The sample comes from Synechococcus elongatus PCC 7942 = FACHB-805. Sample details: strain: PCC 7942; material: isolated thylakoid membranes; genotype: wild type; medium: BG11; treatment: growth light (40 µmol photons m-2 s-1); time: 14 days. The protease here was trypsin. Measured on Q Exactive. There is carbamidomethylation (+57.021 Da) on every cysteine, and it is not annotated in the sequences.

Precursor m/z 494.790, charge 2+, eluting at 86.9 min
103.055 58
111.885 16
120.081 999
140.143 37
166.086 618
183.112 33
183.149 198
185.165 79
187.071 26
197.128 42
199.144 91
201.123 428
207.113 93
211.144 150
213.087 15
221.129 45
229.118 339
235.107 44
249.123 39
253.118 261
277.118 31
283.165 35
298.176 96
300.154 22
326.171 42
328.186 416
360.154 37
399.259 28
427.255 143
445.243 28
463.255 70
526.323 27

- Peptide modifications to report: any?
  No modifications to list.

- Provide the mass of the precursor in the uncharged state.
  987.565 Da, i.e. (m/z − 1.00728) × 2.

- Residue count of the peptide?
  Number of residues: 9.

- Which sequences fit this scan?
  DLVVVPISF [very high, 99%]

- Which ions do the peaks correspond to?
  166.086 [y1+] | 253.118 [y2+] | 463.255 [y4+] | 229.118 [b2+] | 328.186 [b3+] | 427.255 [b4+] | 526.323 [b5+] | 235.107 [y2-H2O+] | 445.243 [y4-H2O+] | 201.123 [a2+] | 399.259 [a4+] | 183.149 [internal PI-CO] | 197.128 [internal VP] | 199.144 [internal VV] | 211.144 [internal PI] | 298.176 [internal PIS] | 120.081 [imm F]